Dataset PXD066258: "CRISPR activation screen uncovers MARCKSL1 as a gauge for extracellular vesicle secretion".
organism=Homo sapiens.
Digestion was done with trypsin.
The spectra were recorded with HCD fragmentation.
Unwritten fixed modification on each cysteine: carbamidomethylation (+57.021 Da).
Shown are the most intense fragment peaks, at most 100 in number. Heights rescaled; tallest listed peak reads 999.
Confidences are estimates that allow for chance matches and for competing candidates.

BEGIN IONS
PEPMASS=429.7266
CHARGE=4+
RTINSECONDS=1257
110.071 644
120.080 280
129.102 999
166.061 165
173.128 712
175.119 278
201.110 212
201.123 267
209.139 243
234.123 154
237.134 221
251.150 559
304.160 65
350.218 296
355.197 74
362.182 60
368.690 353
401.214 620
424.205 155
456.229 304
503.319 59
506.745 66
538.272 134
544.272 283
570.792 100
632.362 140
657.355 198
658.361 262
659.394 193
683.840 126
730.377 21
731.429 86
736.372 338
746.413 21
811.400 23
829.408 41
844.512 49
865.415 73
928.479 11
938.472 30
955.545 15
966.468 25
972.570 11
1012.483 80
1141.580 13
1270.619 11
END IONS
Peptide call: LHVPEKFEPTHPER
ID confidence: confident
Elemental formula: C78H118N22O22; Error: -1.1 ppm; Matched intensity: 58%; Protein match: Sodium bicarbonate cotransporter 3 (SLC4A7, Q9Y6M7); Location: 885-898; Observed mass: 1714.877 Da; Stretches of unproven order: L1-H2, P4-E5, P9-T10
Peaks accounted for:
ion	m/z
imm. H	110.071
imm. F	120.080
y1	175.119
y3²⁺	201.110
internal-HV-CO	209.139
internal-HV	237.134
b2	251.150
y2	304.160
b3	350.218
internal-PEK	355.197
y6²⁺	368.690
y3	401.214
y7-H2O²⁺	424.205
y11³⁺	456.229
y8²⁺	506.745
y4	538.272
y9²⁺	570.792
y11²⁺	683.840
y6	736.372
y7	865.415
y8	1012.483